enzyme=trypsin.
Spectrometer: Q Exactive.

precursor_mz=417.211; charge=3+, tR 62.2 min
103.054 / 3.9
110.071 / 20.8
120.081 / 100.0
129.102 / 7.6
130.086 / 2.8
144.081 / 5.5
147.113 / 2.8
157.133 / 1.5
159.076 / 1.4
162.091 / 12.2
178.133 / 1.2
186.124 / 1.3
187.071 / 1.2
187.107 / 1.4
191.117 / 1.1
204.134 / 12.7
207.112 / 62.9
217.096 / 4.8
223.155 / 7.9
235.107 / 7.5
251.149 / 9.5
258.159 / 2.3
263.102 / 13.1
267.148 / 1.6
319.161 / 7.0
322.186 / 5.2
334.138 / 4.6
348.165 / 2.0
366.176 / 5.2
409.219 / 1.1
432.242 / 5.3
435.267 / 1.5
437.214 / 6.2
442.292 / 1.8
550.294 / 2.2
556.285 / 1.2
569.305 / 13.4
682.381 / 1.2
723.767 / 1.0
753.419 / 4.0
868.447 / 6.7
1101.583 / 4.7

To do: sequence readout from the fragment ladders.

The neutral mass of the precursor (m/z 417.211, 3+) is 1248.611 Da.

y series, C-terminal end first, starting from the mass of water plus a proton (19.018):
y1 147.113: +128.095 = K
y2 204.134: +57.021 = G
y3 319.161: +115.027 = D
y4 432.242: +113.081 = L/I
y5 569.305: +137.063 = H
y6 682.381: +113.076 = L/I
y7 753.419: +71.038 = A
y8 868.447: +115.028 = D
What remains between the final y ion and the whole peptide (MH+)? 381.17 = an open gap

Result: <381.17>DALHLDGK, incomplete where a mass is shown. I and L are not distinguished.

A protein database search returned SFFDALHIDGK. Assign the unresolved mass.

381.17 = SFF (calculated 381.169)
Calculated mass 1248.614 Da; observed 1248.611 Da.

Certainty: near certain, 99%
Labelled peaks:
immonium F: 120.08
a2: 207.11
immonium H: 110.07
y5: 569.31
int(FD): 263.10
y2: 204.13
int(LH): 251.15
int(LH-CO): 223.16
y1-H2O: 129.10
b2: 235.11
y3: 319.16
y8: 868.45
int(DALH): 437.21
y4: 432.24
int(ALH): 322.19
int(HID): 366.18
b2-H2O: 217.10
int(FDA): 334.14
y7: 753.42
y1: 147.11
y1-NH3: 130.09
int(ALHI): 435.27
y2-NH3: 187.11
int(DA-CO): 159.08
y2-H2O: 186.12
y6: 682.38
int(DA): 187.07